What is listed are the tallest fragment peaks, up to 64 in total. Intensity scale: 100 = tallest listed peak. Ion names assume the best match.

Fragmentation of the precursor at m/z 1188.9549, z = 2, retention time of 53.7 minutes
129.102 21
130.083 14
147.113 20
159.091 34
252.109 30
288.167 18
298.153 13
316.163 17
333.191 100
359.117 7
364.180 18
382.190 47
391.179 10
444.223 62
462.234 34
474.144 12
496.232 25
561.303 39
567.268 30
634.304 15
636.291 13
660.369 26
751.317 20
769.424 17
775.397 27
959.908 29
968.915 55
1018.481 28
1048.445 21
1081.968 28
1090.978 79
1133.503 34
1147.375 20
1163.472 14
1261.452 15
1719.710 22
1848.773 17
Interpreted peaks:
- y1, 147.113
- y2, 333.191
- y3, 462.234
- y4, 561.303
- y5, 660.369
- y6, 775.397
- y8, 1018.481
- y9, 1133.503
- b3, 382.190
- b4, 496.232
- b5, 567.268
- y1-H2O, 129.102
- y2-NH3, 316.163
- y3-H2O, 444.223
- b3-H2O, 364.180
- b6-H3PO4, 636.291
- b7-H3PO4, 751.317
- b11-H3PO4, 1261.452
- int HN, 252.109
- int DQD, 359.117
- int DQDD, 474.144
- imm. W, 159.091
Call: LMHNAS(+79.97)DS(+79.97)EVDQDDVVEWK - 99%
Precursor error: -2.8 ppm; Matched intensity: 64%; Source protein: Activity-dependent neuroprotector homeobox protein (ADNP, Q9H2P0); Location: 948-966; Taxon: Homo sapiens; Residues the ladder does not order: L1-H3, S6-V10, Q12-D13

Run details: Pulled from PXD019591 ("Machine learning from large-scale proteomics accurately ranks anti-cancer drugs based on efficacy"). The sample is from Homo sapiens. Enzyme used for proteolysis: trypsin. Data acquired on Q Exactive Plus.